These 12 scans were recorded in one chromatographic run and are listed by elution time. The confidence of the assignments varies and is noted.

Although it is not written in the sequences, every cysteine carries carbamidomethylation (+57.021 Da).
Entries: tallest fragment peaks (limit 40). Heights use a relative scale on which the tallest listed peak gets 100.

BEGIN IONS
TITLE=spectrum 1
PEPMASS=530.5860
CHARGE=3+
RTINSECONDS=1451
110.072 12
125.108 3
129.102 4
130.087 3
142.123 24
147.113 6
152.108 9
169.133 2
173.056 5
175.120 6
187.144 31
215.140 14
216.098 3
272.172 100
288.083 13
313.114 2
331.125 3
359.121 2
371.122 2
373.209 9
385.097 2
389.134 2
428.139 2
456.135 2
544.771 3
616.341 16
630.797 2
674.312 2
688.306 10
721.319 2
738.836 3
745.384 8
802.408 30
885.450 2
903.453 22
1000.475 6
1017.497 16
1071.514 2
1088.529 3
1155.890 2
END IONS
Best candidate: LTDGDANTGESRPEK (0.99)
Identified fragments: 129.102: y1-H2O+; 130.087: y1-NH3+; 147.113: y1+; 173.056: int(DG); 187.144: a2+; 215.140: b2+; 216.098: int(NT); 288.083: int(DGD); 359.121: int(DGDA); 373.209: y3+; 389.134: int(TDGD); 544.771: y10++; 616.341: y5+; 630.797: y12++; 688.306: y13++; 738.836: y14++; 745.384: y6+; 802.408: y7+; 885.450: y8-H2O+; 903.453: y8+; 1000.475: y9-NH3+; 1017.497: y9+; 1071.514: y10-NH3+; 1088.529: y10+

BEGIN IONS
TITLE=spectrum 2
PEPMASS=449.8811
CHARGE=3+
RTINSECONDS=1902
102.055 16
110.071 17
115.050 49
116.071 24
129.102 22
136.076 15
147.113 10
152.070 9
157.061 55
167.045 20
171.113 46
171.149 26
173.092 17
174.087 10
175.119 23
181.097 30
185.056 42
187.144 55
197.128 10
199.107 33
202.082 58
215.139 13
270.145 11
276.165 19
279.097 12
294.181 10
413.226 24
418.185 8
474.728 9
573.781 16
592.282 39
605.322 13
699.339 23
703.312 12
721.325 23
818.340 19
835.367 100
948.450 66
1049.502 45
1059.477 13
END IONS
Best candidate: SNPTLNEYH(+15.99)TR (0.40)
Identified fragments: 102.055: imm(E); 110.071: imm(H); 136.076: imm(Y); 171.113: int(PT-CO); 174.087: a2+; 175.119: y1+; 181.097: int(PT-H2O); 185.056: b2-NH3+; 187.144: int(TL-CO); 197.128: int(TL-H2O); 199.107: int(PT); 202.082: b2+; 215.139: int(TL); 276.165: y2+; 418.185: y6++; 474.728: y7++; 573.781: y9++; 592.282: y4+; 703.312: y5-H2O+; 721.325: y5+; 818.340: y6-NH3+; 835.367: y6+; 948.450: y7+; 1049.502: y8+

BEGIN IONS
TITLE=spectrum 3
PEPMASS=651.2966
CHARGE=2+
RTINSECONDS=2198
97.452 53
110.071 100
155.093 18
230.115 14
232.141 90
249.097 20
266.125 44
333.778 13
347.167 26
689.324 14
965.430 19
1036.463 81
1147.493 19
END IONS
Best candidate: HQAFENEVN(+0.98)GR (0.99)
Identified fragments: 110.071: imm(H); 232.141: y2+; 249.097: b2-NH3+; 266.125: b2+; 347.167: y3+; 689.324: y6+; 965.430: y8+; 1036.463: y9+; 1147.493: y10-NH3+

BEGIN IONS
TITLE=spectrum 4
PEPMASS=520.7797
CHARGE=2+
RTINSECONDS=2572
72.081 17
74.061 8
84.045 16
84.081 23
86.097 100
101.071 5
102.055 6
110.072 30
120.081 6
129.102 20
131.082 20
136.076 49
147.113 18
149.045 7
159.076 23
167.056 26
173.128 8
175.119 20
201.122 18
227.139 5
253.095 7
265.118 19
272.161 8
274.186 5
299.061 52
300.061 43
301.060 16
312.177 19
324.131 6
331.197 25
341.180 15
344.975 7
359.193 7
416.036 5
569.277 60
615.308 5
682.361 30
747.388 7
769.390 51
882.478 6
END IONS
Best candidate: SALSLGAEHR (0.99)
Identified fragments: 84.045: imm(E-H2O); 86.097: imm(L/I); 102.055: imm(E); 110.072: imm(H); 131.082: a2+; 159.076: b2+; 173.128: int(LS-CO); 175.119: y1+; 201.122: int(LS); 272.161: b3+; 312.177: y2+; 331.197: a4+; 341.180: b4-H2O+; 359.193: b4+; 569.277: y5+; 682.361: y6+; 769.390: y7+; 882.478: y8+

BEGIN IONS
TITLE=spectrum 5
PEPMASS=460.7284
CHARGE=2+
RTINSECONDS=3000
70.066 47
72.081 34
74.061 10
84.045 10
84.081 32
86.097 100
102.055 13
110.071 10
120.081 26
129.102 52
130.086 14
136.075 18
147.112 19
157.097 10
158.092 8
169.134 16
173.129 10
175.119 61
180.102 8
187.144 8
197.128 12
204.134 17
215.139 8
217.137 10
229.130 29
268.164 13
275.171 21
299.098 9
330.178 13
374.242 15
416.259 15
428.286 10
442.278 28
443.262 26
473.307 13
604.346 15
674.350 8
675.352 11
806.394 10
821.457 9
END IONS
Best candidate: (+43.01)-GSEMVVAGK (0.80)
Identified fragments: 72.081: imm(V); 84.045: imm(E-H2O); 84.081: imm(K-NH3); 102.055: imm(E); 129.102: y1-H2O+; 130.086: y1-NH3+; 147.112: y1+; 204.134: y2+; 275.171: y3+; 299.098: b3-H2O+; 374.242: y4+; 473.307: y5+; 604.346: y6+

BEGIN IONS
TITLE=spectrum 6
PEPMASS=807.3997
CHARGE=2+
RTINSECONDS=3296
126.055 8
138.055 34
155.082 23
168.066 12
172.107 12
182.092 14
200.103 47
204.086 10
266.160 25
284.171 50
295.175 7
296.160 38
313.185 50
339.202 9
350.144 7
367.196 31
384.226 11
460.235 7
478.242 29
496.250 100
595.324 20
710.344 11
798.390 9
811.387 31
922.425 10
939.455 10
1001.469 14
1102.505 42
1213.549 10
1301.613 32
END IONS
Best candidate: QALAQYQTDVPDHK (0.99)
Identified fragments: 172.107: a2+; 182.092: b2-H2O+; 200.103: b2+; 266.160: y2-H2O+; 284.171: y2+; 295.175: b3-H2O+; 296.160: b3-NH3+; 313.185: b3+; 350.144: int(PDH); 367.196: b4-NH3+; 384.226: b4+; 478.242: y4-H2O+; 496.250: y4+; 595.324: y5+; 710.344: y6+; 798.390: p-H2O++; 811.387: y7+; 922.425: y8-NH3+; 939.455: y8+; 1001.469: b9-H2O+; 1102.505: y9+; 1213.549: y10-NH3+; 1301.613: y11+

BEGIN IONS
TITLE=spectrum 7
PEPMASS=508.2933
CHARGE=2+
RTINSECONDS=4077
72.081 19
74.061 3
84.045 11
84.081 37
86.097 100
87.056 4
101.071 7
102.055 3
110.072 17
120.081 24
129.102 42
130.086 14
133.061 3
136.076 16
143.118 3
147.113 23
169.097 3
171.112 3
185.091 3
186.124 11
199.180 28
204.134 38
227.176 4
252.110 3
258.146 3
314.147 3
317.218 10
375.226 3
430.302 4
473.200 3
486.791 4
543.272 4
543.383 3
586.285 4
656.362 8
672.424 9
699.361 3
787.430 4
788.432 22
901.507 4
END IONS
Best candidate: (+43.01)-GDKELLIGK (0.85)
Identified fragments: 84.045: imm(E-H2O); 84.081: imm(K-NH3); 86.097: imm(L/I); 102.055: imm(E); 129.102: y1-H2O+; 130.086: y1-NH3+; 143.118: int(IG-CO); 147.113: y1+; 171.112: int(IG); 186.124: y2-H2O+; 199.180: int(LL-CO); 204.134: y2+; 227.176: int(LL); 258.146: int(KE); 317.218: y3+; 430.302: y4+; 473.200: b4+; 543.383: y5+; 586.285: b5+; 672.424: y6+; 699.361: b6+

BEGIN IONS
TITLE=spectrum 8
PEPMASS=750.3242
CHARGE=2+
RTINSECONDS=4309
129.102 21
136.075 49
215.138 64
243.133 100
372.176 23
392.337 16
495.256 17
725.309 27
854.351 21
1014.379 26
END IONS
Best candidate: IEELCEDDGFSGK isolated at M+1 (0.99)
Identified fragments: 129.102: y1-H2O+; 215.138: a2+; 243.133: b2+; 372.176: b3+; 495.256: y5+; 725.309: y7+; 854.351: y8+; 1014.379: y9+

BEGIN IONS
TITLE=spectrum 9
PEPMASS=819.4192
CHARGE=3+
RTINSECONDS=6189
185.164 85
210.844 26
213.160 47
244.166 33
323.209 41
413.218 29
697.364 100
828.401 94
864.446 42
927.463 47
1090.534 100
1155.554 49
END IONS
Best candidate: VIMSAPPKDDTPIYVMGINHEK isolated at M+1 (0.90)
Identified fragments: 185.164: a2+; 213.160: b2+; 323.209: int(PPK); 413.218: y3+; 697.364: y6+; 828.401: y7+; 927.463: y8+; 1090.534: y9+; 1155.554: b11+

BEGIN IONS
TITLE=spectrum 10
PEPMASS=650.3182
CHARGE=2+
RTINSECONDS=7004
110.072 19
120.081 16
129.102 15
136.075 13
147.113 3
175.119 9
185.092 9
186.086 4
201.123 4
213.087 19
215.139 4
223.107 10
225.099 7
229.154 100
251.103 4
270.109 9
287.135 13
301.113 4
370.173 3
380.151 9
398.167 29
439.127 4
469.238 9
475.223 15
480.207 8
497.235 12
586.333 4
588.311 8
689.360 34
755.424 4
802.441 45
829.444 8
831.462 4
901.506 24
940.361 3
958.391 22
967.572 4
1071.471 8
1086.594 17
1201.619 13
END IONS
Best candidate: KLYDYCDIPL (0.40)
Identified fragments: 136.075: imm(Y); 229.154: y2+; 439.127: int(DYC); 958.391: b7+; 1071.471: b8+

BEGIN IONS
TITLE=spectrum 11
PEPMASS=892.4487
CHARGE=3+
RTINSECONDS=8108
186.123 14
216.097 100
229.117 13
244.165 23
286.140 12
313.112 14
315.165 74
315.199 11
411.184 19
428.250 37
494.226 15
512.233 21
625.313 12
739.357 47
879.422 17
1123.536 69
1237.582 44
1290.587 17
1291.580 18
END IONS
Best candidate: SQVIINASPPSETINPFSDNTFAPK isolated at M+1 (0.80) / SQVIIN(+0.98)ASPPSETINPFSDNTFAPK (0.10)
Either deamidation, or the instrument picked a heavier isotope.
Identified fragments under the best match: 216.097: b2+; 244.165: y2+; 315.165: b3+; 315.199: y3+; 411.184: int(PPSE); 428.250: b4+; 512.233: int(PPSET); 625.313: int(PPSETI); 879.422: y8+; 1123.536: y10+; 1237.582: y11+

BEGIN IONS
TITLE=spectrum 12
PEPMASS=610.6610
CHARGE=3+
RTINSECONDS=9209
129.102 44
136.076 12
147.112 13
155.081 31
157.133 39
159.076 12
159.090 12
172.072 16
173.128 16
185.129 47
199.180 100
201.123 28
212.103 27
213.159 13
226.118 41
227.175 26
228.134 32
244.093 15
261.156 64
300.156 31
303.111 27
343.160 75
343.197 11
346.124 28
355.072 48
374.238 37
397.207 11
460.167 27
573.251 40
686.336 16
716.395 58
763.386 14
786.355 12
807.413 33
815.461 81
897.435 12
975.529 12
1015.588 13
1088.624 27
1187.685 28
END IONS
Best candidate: INTDEIQTVVNEVINK isolated at M+1 (0.99)
Identified fragments: 129.102: y1-H2O+; 147.112: y1+; 228.134: b2+; 261.156: y2+; 343.160: int(VNE); 343.197: int(IQT); 346.124: int(TDE); 374.238: y3+; 460.167: int(NTDE); 573.251: b5+; 686.336: b6+; 716.395: y6+; 815.461: y7+; 897.435: b8-H2O+

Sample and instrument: The proteins had been digested by trypsin. MS instrument: Q Exactive Plus.